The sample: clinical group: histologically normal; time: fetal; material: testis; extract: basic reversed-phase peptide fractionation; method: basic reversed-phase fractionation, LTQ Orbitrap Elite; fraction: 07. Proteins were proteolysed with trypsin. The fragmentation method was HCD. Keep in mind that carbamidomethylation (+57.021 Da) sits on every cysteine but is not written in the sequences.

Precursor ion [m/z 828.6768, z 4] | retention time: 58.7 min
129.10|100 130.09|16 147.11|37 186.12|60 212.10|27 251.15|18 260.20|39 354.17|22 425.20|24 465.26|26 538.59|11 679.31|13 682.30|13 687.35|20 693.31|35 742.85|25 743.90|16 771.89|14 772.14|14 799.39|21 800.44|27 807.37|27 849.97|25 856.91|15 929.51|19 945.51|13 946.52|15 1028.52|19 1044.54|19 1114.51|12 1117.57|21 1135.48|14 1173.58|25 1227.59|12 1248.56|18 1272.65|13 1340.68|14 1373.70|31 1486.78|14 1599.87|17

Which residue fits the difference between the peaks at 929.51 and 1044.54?
Observed difference: 115.03. Matching residue: aspartate (D). Residue mass: 115.03.

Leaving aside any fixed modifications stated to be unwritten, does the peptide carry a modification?
Yes, record carbamylation on the N-terminus.

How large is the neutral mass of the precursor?
3310.678 Da, obtained as 4 × (m/z − 1.00728).

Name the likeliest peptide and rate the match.
[Carbamyl]-GKPNWEHLNEDLHVLITVEDAQNRAEIK
Confidence in the match: secure, 99%

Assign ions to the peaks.
129.10: y1-H2O | 260.20: y2 | 147.11: y1 | 1373.70: y12 | 212.10: b2-NH3 | 807.37: b13++ | 800.44: y14++ | 465.26: y8++ | 1173.58: y10 | 849.97: y15++ | 687.35: y12++ | 929.51: y8 | 1044.54: y9 | 1028.52: y26+++ | 251.15: int HL | 1599.87: y14 | 743.90: y13++ | 130.09: y1-NH3 | 856.91: b14++ | 1486.78: y13 | 682.30: b11++ | 1272.65: y11 | 1227.59: b21++ | 538.59: b13+++